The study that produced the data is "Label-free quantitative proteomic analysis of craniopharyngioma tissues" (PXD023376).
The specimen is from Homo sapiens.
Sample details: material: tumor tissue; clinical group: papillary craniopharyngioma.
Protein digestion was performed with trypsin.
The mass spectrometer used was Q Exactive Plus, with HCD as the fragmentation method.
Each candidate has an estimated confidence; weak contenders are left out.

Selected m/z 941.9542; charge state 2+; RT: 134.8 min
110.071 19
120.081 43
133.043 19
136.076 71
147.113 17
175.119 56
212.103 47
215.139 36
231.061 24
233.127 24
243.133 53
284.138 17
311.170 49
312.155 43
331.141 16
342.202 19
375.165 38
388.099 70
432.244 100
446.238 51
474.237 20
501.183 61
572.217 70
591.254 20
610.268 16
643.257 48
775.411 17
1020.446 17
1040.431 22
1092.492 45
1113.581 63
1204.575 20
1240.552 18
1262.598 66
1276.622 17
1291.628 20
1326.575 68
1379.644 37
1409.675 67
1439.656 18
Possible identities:
1. YPNVFGIGDC[+57.0215]TNLPTSK (90%)
Modified residues: carbamidomethylation on C10 | Precursor neutral mass: 1881.894 Da
Identified fragments: imm(F) at 120.08 | imm(C(cam)) at 133.04 | imm(Y) at 136.08 | y1 at 147.11 | a2 at 233.13 | int(PNV) at 311.17 | b3 at 375.17 | y4 at 432.24 | a4 at 446.24 | b4 at 474.24 | y10 at 1092.49 | y12 at 1262.60 | y13 at 1409.68